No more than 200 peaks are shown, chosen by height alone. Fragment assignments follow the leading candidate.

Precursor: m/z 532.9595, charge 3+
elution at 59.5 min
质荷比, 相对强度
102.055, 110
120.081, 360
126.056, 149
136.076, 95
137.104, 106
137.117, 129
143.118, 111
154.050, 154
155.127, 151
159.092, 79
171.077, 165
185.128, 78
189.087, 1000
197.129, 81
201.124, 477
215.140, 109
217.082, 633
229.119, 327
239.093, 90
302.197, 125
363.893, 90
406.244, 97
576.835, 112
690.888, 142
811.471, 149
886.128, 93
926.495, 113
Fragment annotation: y1 at 155.127, y2 at 302.197, y6 at 811.471, y6^2 at 406.244, y7 at 926.495, y9^2 at 576.835, y11^2 at 690.888, b2 at 217.082, y1-18 at 137.117, a2 at 189.087, internal ID-28 at 201.124, internal ID at 229.119, Imm-E at 102.055, Imm-F at 120.081
Ranking: {"SEIDLLDIR[+10.0083]TEFK[+8.0142]": "99%"}
PTMs: a heavy SILAC label on R9 and a heavy SILAC label on K13; Chemical formula: C58[13C]12H115N11[15N]6O24; Error: +2.6 ppm; Bonds covered: 6 of 12; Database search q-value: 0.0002; Source protein: Annexin A3 (ANXA3, P12429); Residues whose order the peaks leave open: S1-E2, I3-D4, I8-E11

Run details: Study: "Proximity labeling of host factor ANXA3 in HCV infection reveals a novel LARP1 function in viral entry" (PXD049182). Recorded for this sample: organism: Homo sapiens; hepatitis C virus; strain: Huh7.5; material: cell lysate streptavidin pull-down; extract: biotinylated proteins, streptavidin enrichment, in-gel trypsin digest. Cleaved with trypsin. MS2 spectra: HCD, acquired on Q Exactive.